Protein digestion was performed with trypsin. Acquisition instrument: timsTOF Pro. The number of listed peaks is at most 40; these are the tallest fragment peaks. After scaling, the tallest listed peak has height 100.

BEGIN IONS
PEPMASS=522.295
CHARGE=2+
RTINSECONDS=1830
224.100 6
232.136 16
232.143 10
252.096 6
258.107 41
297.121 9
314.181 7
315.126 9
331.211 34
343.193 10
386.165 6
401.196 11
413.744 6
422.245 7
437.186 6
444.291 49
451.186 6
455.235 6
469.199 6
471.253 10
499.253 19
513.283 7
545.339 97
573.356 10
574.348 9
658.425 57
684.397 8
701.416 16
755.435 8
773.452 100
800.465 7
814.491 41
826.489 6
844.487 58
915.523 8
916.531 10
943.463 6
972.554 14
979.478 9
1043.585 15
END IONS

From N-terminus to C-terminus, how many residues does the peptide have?
It contains 11 residues.

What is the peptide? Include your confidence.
{"AGAADLTLVGR": "firm, 99%"}

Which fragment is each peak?
y2+ +GR at 232.143, y3+ +V at 331.211, y4+ +L at 444.291, y5+ +T at 545.339, y6+ +L at 658.425, y7+ +D at 773.452, y8+ +A at 844.487, y9+ +A at 915.523, y10+ +G at 972.554, b5+ at 386.165, b6+ +L at 499.253, y3-NH3+ at 314.181, y7-H2O+ at 755.435, y8-H2O+ at 826.489, y8-H2O++ at 413.744, a6+ at 471.253, p-H2O++ at 513.283, p+ at 1043.585, internal-AAD at 258.107

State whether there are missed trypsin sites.
Zero.

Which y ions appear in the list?
y2, y3, y4, y5, y6, y7, y8, y9 and y10.

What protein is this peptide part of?
Type II secretion system protein N (CCNA_00182, A0A0H3C3Z1), residues 181 to 191.

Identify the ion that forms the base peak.
The signal at m/z 773.452 corresponds to y7+, namely the last 7 residues (DLTLVGR), charge 1+.